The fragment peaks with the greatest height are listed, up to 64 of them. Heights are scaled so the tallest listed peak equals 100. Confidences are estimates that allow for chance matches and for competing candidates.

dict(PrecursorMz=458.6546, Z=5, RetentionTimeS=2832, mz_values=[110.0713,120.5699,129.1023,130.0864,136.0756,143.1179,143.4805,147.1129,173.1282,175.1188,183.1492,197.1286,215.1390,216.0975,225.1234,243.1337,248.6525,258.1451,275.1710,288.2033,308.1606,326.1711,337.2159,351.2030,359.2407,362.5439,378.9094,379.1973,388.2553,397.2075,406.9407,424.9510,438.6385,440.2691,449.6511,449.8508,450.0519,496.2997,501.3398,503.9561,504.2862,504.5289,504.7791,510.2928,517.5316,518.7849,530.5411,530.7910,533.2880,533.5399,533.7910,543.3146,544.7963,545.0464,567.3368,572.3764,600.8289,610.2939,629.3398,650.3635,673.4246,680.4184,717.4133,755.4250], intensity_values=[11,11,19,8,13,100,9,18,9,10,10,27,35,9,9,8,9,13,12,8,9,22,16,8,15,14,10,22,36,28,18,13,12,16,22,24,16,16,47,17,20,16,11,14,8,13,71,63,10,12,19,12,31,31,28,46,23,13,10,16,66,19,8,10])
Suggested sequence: [Carbamidomethyl]-LSQEHKPLVDYNKLAHALR, 0.60
Measured neutral mass: 2288.237 Da
Explained peaks:
a1: 143.1179
y5: 567.3368
y10 2+: 600.8289
y13 3+ isotope: 504.2862
y6: 680.4184
y13 3+: 503.9561
y11 2+: 650.3635
y4: 496.2997
y3: 359.2407
y9 3+: 362.5439
Y immonium: 136.0756
b2: 258.1451
y9 2+: 543.3146
H immonium: 110.0713
y13 2+: 755.4250
y1: 175.1188
y4 2+: 248.6525
y2: 288.2033

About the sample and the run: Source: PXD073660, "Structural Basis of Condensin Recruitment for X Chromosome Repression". Species sampled: Caenorhabditis elegans. Proteins were proteolysed with trypsin. Data were collected on Orbitrap Ascend.